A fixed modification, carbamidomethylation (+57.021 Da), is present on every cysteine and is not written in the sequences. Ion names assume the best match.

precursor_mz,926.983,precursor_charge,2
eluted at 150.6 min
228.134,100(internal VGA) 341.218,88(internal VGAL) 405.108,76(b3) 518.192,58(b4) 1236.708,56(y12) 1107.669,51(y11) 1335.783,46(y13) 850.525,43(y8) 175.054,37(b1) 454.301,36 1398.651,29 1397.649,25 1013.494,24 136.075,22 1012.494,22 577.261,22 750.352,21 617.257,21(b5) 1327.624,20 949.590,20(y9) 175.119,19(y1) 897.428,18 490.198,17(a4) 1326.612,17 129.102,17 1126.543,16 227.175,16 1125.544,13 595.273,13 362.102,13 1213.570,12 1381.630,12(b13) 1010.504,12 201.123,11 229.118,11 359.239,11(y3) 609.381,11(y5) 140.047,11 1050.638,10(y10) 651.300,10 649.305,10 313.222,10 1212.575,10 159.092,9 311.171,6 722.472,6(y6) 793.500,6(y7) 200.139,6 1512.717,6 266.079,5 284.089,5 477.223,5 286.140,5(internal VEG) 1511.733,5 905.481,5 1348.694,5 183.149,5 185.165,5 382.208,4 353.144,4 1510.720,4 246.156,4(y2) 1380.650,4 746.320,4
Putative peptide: [Carbamyl]-MDDIVEGTVGALHILAR - fairly high, 90%
PTMs: carbamylation on the N-terminus | Calculated monoisotopic mass: 1851.9513 Da | Matched intensity: 57% | Cleavages seen: 15 of 16 | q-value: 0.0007 | Order not shown by the fragments: none

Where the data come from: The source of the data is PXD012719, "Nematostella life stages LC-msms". The origin of the sample is Nematostella vectensis. Cleavage enzyme: trypsin. The instrument was Q Exactive, and the fragmentation method was HCD.